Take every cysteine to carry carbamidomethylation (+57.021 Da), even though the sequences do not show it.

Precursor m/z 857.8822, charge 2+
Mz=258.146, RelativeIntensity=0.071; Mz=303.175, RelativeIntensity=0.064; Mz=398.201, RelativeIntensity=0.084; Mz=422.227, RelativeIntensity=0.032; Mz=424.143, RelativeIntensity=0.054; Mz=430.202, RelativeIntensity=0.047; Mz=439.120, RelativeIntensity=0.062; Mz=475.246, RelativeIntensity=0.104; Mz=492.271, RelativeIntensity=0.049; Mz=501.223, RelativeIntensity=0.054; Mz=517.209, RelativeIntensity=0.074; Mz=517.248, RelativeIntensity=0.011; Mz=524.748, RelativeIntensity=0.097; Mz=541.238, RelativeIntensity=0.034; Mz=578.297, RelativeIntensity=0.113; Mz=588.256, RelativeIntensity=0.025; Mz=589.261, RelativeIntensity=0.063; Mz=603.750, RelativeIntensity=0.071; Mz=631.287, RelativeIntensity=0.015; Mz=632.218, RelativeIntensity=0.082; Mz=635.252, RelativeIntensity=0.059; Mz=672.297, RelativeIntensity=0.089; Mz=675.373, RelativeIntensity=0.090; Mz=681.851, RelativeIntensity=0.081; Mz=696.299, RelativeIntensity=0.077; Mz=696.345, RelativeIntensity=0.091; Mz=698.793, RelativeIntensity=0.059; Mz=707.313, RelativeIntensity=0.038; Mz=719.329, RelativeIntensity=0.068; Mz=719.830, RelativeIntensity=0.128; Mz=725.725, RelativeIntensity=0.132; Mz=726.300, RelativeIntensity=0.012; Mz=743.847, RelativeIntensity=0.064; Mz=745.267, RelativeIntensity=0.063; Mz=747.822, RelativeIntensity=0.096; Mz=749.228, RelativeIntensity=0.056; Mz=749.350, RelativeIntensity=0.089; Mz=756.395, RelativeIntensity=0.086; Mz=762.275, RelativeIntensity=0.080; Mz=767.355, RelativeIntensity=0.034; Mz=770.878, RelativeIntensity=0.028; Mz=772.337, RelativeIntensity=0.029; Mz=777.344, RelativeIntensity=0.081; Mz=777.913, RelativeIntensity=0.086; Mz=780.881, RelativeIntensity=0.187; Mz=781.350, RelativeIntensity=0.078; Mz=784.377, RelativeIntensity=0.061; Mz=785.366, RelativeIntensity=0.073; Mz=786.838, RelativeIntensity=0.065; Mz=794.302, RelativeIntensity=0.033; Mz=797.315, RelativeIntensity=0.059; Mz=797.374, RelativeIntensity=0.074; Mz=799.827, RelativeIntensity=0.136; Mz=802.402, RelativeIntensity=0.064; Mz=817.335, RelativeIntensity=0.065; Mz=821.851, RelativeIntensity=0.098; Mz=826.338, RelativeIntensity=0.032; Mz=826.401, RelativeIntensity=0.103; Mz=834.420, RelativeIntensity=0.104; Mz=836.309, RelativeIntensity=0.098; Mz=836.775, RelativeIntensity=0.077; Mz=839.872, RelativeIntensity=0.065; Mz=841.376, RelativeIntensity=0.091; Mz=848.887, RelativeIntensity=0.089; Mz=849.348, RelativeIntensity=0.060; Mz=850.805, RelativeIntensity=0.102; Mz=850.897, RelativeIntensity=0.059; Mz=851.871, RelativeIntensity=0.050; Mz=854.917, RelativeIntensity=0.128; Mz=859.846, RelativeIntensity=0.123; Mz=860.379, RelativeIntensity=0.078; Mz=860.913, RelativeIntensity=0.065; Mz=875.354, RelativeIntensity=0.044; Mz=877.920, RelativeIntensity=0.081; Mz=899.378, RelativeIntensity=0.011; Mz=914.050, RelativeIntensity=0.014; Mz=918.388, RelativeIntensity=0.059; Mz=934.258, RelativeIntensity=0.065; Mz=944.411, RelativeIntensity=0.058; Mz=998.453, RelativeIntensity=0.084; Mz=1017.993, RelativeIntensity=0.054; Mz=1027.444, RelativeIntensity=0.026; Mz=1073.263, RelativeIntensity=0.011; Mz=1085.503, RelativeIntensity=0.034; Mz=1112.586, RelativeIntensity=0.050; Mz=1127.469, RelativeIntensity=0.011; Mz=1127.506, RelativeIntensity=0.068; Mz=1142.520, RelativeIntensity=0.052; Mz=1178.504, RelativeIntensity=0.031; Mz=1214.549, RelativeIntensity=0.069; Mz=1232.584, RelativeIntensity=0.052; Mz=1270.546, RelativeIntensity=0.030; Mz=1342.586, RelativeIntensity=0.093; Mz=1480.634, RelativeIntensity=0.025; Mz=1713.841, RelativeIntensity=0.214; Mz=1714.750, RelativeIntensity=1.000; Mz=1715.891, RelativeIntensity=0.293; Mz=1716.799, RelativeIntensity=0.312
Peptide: ATEQASTICDYAQEK - unlikely
Precursor neutral mass: 1713.750 Da
Identified fragments: 258.146 y2-18 | 475.246 y4 | 501.223 b5 | 588.256 b6 | 698.793 y12-17^2 | 707.313 y12^2 | 784.377 b8-18 | 785.366 b8-17 | 802.402 b8 | 848.887 p-18^2 | 849.348 p-17^2 | 944.411 b9-18 | 1127.506 y9 | 1214.549 y10 | 1714.750 p

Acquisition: Biological source: Akkermansia muciniphila ATCC BAA-835. Proteolytic enzyme: trypsin. Run on timsTOF Pro.